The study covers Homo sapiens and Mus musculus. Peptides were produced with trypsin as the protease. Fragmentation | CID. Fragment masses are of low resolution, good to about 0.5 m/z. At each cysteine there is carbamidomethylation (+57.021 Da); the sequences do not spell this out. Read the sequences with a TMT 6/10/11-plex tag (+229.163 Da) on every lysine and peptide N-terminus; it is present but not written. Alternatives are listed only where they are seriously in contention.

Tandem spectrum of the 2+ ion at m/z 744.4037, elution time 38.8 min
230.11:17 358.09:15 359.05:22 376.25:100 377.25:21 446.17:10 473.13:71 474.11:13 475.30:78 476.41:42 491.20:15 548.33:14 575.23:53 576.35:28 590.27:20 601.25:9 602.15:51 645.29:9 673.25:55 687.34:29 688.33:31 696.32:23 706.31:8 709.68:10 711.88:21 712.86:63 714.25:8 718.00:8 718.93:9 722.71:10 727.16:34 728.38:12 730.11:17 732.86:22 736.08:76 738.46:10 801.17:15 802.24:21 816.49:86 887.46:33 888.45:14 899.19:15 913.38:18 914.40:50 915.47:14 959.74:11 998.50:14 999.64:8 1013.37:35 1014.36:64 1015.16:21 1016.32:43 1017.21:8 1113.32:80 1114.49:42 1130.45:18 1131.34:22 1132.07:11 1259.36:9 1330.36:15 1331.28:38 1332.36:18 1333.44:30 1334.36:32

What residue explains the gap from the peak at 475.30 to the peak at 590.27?
Observed 114.97, residue mass 115.03, matched to aspartate (D).

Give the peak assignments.
b1	359.05
y1	376.25
y1 M+1	377.25
b2	446.17
y2	475.30
b3	575.23
y3	590.27
y4	687.34
y5	816.49
y6	913.38
b7	1013.37

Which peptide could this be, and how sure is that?
1. ESEPEPDVK, probability 0.99